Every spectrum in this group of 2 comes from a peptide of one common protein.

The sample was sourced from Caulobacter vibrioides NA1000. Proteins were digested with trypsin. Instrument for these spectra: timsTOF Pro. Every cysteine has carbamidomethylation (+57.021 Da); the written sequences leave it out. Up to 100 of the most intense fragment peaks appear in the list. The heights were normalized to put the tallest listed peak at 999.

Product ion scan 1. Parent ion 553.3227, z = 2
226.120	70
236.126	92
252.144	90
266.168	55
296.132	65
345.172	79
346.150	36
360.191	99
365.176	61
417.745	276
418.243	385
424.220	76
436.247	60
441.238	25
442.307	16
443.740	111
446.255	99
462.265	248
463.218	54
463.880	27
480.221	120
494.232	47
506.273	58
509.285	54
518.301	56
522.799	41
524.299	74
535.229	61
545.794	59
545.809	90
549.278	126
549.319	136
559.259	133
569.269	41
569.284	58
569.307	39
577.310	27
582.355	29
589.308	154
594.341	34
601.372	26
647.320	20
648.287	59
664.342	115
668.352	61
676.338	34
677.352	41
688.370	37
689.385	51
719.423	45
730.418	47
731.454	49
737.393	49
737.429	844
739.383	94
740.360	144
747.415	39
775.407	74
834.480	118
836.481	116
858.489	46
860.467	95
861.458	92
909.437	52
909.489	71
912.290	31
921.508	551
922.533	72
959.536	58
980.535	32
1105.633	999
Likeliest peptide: AISPHASPVVK
Assignment confidence: 99%
Peak labels: 417.745 y8++, 442.307 y4, 506.273 b5, 509.285 y10-NH3++, 577.310 b6, 582.355 y6-H2O, 589.308 PHASPV internal, 664.342 b7, 719.423 y7-H2O, 737.429 y7, 834.480 y8, 860.467 b9, 921.508 y9, 959.536 b10, 1105.633 prec

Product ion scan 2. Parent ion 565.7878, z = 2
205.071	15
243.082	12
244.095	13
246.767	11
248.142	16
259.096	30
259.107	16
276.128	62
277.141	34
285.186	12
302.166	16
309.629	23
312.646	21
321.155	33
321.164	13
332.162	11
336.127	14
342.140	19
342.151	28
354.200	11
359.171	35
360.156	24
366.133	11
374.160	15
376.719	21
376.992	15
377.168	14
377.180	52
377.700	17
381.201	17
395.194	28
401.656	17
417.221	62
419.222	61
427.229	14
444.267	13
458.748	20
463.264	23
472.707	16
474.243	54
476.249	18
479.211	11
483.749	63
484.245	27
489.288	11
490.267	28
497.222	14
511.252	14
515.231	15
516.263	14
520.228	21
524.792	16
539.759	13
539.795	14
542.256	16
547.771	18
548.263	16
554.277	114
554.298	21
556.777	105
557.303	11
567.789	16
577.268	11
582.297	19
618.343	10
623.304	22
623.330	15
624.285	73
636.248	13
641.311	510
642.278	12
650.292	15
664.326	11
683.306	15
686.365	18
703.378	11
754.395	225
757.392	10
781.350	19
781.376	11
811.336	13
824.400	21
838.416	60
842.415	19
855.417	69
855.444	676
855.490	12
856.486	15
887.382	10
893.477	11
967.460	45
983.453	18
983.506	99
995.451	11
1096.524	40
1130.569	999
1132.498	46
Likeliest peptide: FQTISHQNR
Assignment confidence: 99%
Peak labels: 248.142 a2, 259.107 b2-NH3, 312.646 y5-NH3++, 321.155 y5++, 359.171 b3-H2O, 360.156 b3-NH3, 377.180 b3, 377.700 y6++, 417.221 y3, 419.222 y7-H2O++, 483.749 y8-NH3++, 490.267 b4, 554.277 y4, 556.777 prec-H2O++, 623.304 y5-H2O, 624.285 y5-NH3, 641.311 y5, 754.395 y6, 824.400 b7-H2O, 838.416 y7-NH3, 842.415 b7, 855.444 y7, 983.506 y8, 1130.569 prec

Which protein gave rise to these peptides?
Carboxypeptidase S (CCNA_00773, A0A0H3C6J6).

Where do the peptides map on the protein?
FQTISHQNR (63-71), AISPHASPVVK (300-310).

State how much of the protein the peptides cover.
Out of 492 residues, 20; that is 4%.